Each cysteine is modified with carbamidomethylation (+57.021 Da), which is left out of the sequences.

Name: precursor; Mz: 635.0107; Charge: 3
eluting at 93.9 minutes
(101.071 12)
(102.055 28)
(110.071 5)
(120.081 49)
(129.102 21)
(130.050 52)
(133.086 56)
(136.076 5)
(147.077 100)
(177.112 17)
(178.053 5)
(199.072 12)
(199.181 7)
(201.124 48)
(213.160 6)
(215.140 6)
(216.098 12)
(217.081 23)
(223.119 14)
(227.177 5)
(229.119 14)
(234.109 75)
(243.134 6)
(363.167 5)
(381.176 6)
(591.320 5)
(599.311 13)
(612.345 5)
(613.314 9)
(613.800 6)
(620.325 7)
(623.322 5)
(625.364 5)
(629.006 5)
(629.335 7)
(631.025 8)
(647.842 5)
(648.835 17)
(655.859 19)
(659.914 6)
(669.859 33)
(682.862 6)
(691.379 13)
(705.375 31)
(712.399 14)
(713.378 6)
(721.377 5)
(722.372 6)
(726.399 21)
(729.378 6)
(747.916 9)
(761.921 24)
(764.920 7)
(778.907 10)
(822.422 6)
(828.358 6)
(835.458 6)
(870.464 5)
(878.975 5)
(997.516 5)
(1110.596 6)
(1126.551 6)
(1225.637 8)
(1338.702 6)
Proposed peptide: DLGEEHFKGLVLIAFSQ (prob. 0.90)
Chemical formula: C88H135N21O26; Theoretical neutral mass: 1901.9887 Da; Precursor mass error: +11.3 ppm; Intensity explained: 61%; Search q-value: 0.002; Protein: Albumin (ALB, P02769); Species: Bos taurus; Precursor neutral mass: 1902.010 Da
Peak assignments: y1 (147.08), y2 (234.11), y3 (381.18), b2 (229.12), b7 (828.36), b10 (1126.55), b11 (1225.64), b11^2 (613.31), b12 (1338.70), b12^2 (669.86), b13^2 (726.40), b14^2 (761.92), b15^2 (835.46), b16^2 (878.98), y1-17 (130.05), y2-18 (216.10), y2-17 (217.08), y3-18 (363.17), b16-17^2 (870.46), a2 (201.12), precursor-18^3 (629.01), precursor-17^3 (629.34), int. LI-28 (199.18), int. LV (213.16), int. LI (227.18), imm(Q) (101.07), imm(E) (102.06), imm(H) (110.07), imm(F) (120.08)

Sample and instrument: The sample comes from Homo sapiens. Enzyme: none (no digestion step). Spectra from Orbitrap Exploris 480.